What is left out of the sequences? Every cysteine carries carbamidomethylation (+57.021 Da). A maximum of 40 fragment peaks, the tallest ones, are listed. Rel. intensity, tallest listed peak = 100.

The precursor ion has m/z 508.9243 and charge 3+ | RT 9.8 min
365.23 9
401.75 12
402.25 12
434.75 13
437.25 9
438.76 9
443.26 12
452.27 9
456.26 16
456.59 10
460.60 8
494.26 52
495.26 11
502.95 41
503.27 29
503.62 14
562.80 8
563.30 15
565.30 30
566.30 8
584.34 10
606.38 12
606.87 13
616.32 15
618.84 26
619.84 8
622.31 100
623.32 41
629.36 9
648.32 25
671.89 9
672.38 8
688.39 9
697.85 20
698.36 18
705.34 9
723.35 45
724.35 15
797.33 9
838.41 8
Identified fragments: b7++ (401.75) | b3 (402.25) | y3 (437.25) | b8++ (452.27) | y4 (494.26) | y4 M+1 (495.26) | p-H2O+++ (502.95) | y5 (565.30) | y5 M+1 (566.30) | b5-NH3 (584.34) | y12++ (618.84) | y6 (622.31) | y6 M+1 (623.32) | b6 (688.39) | y7 (723.35) | y7 M+1 (724.35)
Best match: CKIKASNTGAGDRF (99%)
Modifications: only the fixed ones
Monoisotopic mass: 1523.7515 Da
Error: -0.3 ppm
Matched intensity: 58%
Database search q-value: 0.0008
From protein: Phosducin (PDC, P20941)
Observed mass: 1523.751 Da

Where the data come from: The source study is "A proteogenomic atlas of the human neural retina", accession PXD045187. The sample originates from Homo sapiens. Sample details: material: neural retina; clinical group: healthy (no visual impairment). Peptides were produced with chymotrypsin as the protease. For these measurements the instrument was timsTOF Pro 2. Fragment m/z values are accurate only to about 0.5.